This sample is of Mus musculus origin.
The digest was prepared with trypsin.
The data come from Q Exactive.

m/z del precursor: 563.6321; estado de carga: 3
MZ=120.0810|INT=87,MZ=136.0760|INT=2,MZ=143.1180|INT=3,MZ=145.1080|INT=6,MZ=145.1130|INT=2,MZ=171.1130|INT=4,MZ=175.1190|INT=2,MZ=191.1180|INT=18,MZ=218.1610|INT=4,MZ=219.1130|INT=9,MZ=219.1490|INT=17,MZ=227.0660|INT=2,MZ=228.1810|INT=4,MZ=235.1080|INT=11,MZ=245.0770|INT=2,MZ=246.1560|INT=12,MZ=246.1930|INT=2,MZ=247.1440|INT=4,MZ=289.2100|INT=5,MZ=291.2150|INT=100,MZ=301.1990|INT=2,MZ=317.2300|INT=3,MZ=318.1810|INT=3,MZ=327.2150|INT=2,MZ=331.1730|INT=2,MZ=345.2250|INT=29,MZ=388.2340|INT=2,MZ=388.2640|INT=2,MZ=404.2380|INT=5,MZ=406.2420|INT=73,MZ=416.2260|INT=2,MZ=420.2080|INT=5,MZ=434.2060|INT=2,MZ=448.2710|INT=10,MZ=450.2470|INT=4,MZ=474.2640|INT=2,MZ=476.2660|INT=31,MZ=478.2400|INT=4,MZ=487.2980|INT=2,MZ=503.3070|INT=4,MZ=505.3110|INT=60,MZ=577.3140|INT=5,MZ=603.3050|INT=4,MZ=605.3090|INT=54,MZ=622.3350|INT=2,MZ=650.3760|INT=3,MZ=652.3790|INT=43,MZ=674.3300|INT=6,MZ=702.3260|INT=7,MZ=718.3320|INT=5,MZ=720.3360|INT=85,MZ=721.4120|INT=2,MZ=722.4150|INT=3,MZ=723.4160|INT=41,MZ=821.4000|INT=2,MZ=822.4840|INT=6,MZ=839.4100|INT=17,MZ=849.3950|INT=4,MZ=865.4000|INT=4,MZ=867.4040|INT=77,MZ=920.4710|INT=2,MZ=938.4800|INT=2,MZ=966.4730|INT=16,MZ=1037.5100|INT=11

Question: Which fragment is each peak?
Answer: 291.2150: y1, 406.2420: y2, 505.3110: y3, 652.3790: y4, 723.4160: y5, 822.4840: y6, 246.1560: b1, 345.2250: b2, 476.2660: b3, 605.3090: b4, 720.3360: b5, 867.4040: b6, 966.4730: b7, 1037.5100: b8, 388.2340: y2-H2O, 487.2980: y3-H2O, 318.1810: y4-NH3²⁺, 327.2150: b2-H2O, 702.3260: b5-H2O, 849.3950: b6-H2O, 218.1610: a1, 317.2300: a2, 448.2710: a3, 577.3140: a4, 839.4100: a6, 938.4800: a7, 143.1180: int. VA-CO, 171.1130: int. VA, 191.1180: int. AF-CO, 219.1130: int. AF, 219.1490: int. FV-CO, 227.0660: int. EN(+0.98)-H2O, 245.0770: int. EN(+0.98), 247.1440: int. FV, 120.0810: imm(F), 145.1080: tag ion

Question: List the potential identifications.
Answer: (+144.10)-TVMEN(+0.98)FVAFVDK(+144.10)
Chance of being right: 99%

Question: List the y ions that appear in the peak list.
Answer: y1, y2, y3, y4, y5 and y6.

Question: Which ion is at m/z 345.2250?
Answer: The signal at m/z 345.2250 is annotated b2: the first 2 residues (TV), charge 1+.

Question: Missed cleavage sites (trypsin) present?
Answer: Missed sites: 0.

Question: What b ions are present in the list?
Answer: b1, b2, b3, b4, b5, b6, b7 and b8.